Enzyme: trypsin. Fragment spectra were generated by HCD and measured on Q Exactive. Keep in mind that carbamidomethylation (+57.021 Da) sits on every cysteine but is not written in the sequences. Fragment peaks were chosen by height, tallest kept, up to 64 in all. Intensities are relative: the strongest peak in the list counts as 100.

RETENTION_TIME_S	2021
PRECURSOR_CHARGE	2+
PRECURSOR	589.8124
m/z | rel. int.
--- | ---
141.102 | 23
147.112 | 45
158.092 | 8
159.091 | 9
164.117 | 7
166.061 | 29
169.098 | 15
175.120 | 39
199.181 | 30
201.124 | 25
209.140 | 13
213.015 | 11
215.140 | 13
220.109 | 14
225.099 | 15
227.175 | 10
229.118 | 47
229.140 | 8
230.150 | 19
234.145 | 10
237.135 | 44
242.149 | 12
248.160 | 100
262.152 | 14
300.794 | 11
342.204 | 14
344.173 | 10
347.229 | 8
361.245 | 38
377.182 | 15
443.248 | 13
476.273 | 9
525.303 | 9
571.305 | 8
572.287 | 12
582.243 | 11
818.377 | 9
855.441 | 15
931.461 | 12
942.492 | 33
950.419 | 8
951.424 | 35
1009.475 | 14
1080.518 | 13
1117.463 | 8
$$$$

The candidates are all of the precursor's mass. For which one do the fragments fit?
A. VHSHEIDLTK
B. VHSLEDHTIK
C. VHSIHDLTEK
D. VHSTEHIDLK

Option A. b and y ion matches: 8 for A, 6 for B, 4 for C and 4 for D.

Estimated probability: 0.99
Peak identities:
147.112	y(1)
209.140	a(2)
230.150	y(2)-18
237.135	b(2)
248.160	y(2)
342.204	int. IDL
361.245	y(3)
443.248	int. IDLT
476.273	y(4)
818.377	b(7)
931.461	b(8)
942.492	y(8)